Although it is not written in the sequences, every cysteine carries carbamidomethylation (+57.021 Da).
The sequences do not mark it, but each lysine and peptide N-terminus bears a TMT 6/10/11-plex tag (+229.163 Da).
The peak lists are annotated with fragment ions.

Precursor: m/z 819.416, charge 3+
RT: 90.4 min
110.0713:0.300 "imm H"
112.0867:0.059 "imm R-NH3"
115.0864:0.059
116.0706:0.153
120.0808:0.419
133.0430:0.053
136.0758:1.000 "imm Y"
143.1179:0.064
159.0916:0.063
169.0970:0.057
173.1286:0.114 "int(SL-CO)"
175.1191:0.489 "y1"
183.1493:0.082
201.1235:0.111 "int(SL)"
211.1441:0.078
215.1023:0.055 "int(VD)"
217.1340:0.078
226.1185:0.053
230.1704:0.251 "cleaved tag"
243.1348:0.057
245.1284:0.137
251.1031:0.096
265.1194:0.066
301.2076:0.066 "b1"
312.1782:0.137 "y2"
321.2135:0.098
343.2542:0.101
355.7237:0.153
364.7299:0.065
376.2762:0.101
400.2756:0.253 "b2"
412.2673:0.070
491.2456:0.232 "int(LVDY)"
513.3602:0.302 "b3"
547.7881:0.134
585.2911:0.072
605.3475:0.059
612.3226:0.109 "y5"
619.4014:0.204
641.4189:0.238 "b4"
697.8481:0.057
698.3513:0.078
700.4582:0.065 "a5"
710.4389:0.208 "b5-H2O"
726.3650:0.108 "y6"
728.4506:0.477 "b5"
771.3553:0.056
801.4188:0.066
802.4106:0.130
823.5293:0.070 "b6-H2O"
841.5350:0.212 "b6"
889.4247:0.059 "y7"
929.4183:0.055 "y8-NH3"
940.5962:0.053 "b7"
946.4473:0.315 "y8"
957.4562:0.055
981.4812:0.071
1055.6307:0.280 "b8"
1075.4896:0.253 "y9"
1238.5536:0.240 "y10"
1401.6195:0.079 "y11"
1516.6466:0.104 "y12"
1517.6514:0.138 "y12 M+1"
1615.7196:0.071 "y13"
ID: AVIQSLVDYYEGYNSNVHR, 99%
Theoretical neutral mass: 2455.2335 Da; Intensity explained: 68%; Bonds covered: 16 of 18; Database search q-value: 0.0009; Protein match: cysteine desulfurase (Synpcc7942_1738, Q31MF1); Position in protein: 43-61; Organism: Synechococcus elongatus

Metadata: Sample: Synechococcus elongatus PCC 7942 = FACHB-805. Recorded for this sample: strain: PCC 7942; time: dawn; extract: soluble supernatant fraction. Digestion: trypsin. The mass spectrometer used was Orbitrap Fusion Lumos, with HCD as the fragmentation method.